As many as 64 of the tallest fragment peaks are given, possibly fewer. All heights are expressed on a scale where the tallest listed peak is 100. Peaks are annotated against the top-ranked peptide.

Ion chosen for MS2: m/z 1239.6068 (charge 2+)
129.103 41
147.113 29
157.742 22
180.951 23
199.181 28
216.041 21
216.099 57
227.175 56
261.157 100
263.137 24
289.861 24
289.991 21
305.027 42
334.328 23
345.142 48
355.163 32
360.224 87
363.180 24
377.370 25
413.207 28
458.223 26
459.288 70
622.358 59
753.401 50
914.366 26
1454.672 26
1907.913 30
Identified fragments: y1 at 147.113, y2 at 261.157, y3 at 360.224, y4 at 459.288, y5 at 622.358, y6 at 753.401, y12 at 1454.672, y16 at 1907.913, b2 at 227.175, y1-18 at 129.103, a2 at 199.181, internal TN at 216.099, internal YV at 263.137, internal TNE at 345.142, internal PEQ at 355.163, internal LTNE at 458.223
Proposed peptide: LLTNEPEQVSDEEQLMYVVNK (confidence 0.90)
Calculated monoisotopic mass: 2477.1996 Da; Error: -0.2 ppm; Matched intensity: 73%; Backbone bonds with an ion: 9 of 20; Precursor neutral mass: 2477.199 Da; Residues the ladder does not order: T3-E5, P6-V9, S10-L15

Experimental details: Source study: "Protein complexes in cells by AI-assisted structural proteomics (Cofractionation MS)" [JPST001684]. Species sampled: Bacillus subtilis subsp. subtilis str. 168. Experimental condition: strain: 168. Enzyme: trypsin. Data acquired on Q Exactive.